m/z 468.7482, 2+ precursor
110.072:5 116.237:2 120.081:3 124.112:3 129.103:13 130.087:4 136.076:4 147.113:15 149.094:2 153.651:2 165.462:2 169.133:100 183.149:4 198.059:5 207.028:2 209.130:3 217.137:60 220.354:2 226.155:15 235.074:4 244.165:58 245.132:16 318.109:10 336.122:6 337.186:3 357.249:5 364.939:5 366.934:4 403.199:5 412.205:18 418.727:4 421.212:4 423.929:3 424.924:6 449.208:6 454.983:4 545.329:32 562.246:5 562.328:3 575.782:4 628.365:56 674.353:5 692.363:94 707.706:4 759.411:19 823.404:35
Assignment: LMM(ox)STLPK
Estimated confidence: 99%
PTMs: oxidation on M3; Chemical formula: C40H73N9O12S2; Precursor mass error: -0.2 ppm; Explained intensity: 72%; Bond coverage: 6 of 7; Source protein: Myb-related protein B (MYBL2, P10244); Protein's organism: Homo sapiens; Residues the ladder does not order: S4-T5
Matched peaks: 129.103 = y1-H2O, 130.087 = y1-NH3, 147.113 = y1, 217.137 = a2, 226.155 = y2-H2O, 235.074 = int. M(ox)S, 244.165 = y2, 245.132 = b2, 318.109 = int. M(ox)ST-H2O, 336.122 = int. M(ox)ST, 357.249 = y3, 403.199 = y7-H2O++, 412.205 = y7++, 449.208 = int. M(ox)STL, 545.329 = y5, 628.365 = y6-CH4SO, 674.353 = y6-H2O, 692.363 = y6, 759.411 = y7-CH4SO, 823.404 = y7

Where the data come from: Sample organism: Homo sapiens. Proteolysis: trypsin. Fragmentation mode: HCD.